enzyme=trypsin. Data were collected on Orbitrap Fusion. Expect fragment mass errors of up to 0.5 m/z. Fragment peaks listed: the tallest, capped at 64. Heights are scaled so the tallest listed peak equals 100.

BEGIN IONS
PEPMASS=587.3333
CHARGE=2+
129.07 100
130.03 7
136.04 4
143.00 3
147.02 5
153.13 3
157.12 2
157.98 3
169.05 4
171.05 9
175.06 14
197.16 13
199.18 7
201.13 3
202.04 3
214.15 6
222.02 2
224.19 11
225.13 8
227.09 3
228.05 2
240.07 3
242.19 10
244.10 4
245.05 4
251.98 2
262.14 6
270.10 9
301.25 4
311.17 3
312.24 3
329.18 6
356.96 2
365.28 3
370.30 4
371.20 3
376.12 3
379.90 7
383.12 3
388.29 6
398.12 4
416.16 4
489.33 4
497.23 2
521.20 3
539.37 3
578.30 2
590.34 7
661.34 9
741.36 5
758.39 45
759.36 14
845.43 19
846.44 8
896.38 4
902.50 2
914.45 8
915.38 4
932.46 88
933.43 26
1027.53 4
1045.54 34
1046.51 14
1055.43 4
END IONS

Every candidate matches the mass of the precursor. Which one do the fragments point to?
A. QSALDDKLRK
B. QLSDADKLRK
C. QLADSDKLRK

Answer: B

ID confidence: firm
Peak labels: y1-H2O at 129.07, y8 at 932.46, b7 at 758.39, y9 at 1045.54, y8 isotope at 933.43, y7 at 845.43, y9 isotope at 1046.51, b7 isotope at 759.36, b2-H2O at 224.19, b2 at 242.19, y8-H2O at 914.45, y7 isotope at 846.44, b3 at 329.18, a2 at 214.15, b7-NH3 at 741.36, y1 at 147.02, a3 at 301.25, b3-H2O at 311.17, b5-H2O at 497.23, p-H2O++ at 578.30